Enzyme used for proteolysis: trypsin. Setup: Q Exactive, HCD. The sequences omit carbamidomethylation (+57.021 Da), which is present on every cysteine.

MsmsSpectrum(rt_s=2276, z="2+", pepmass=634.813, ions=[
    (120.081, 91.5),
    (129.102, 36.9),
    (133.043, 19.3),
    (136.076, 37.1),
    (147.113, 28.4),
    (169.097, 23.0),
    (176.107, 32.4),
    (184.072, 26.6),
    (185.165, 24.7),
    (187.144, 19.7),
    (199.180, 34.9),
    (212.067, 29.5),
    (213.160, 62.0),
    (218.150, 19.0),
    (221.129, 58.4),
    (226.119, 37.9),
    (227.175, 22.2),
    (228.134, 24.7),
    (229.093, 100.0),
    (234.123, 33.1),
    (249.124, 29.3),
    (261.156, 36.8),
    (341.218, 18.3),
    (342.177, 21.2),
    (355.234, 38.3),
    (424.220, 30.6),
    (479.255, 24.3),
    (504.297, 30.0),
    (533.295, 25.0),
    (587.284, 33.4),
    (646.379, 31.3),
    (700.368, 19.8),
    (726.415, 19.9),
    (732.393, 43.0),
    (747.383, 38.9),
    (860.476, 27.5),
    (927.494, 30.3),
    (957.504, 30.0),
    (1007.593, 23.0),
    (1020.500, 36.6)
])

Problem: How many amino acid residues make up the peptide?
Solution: Residues: 11.

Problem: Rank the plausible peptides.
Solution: FTCDVLSVEAK - very high, 99%

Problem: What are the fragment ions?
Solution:
- imm. F, 120.08
- y1-H2O, 129.10
- imm. C(cam), 133.04
- y1, 147.11
- y2, 218.15
- a2, 221.13
- b2, 249.12
- y5, 533.30
- y6, 646.38
- y8, 860.48
- y9, 1020.50

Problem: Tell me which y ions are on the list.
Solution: y1, y2, y5, y6, y8 and y9.

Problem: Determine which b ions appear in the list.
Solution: b2.

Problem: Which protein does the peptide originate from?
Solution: Invertebrate defensins family profile domain-containing protein (PSYICH_LOCUS8881, A0A9P0CYZ1), residues 42 to 52.